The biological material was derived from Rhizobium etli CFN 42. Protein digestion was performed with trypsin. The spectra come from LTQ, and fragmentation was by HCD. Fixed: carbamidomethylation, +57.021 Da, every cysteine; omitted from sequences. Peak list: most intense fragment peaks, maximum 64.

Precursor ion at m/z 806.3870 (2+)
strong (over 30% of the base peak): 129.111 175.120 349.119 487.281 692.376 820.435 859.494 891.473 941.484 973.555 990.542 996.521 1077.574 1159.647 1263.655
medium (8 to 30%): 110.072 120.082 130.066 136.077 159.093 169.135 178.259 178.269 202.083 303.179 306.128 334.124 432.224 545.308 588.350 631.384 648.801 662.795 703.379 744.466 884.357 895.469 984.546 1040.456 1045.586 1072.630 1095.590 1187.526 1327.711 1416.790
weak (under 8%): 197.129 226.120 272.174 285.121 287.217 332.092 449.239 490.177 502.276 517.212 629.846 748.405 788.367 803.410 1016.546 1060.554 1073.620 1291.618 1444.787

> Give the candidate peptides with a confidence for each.
SNM[+15.9949]WSVAQFIEQR - very strong

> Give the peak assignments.
y1 (175.12) | y2 (303.18) | y3 (432.22) | y4 (545.31) | y5 (692.38) | y6 (820.44) | y7 (891.47) | y8 (990.54) | y9 (1077.57) | y10 (1263.66) | b2 (202.08) | b3 (349.12) | y6-NH3 (803.41) | y9-NH3 (1060.55) | b3-CH4SO (285.12) | b3-NH3 (332.09) | internal M[+15.9949]W-CO (306.13) | internal M[+15.9949]W (334.12) | Imm-F (120.08) | Imm-W (159.09)

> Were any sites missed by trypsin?
Zero missed sites.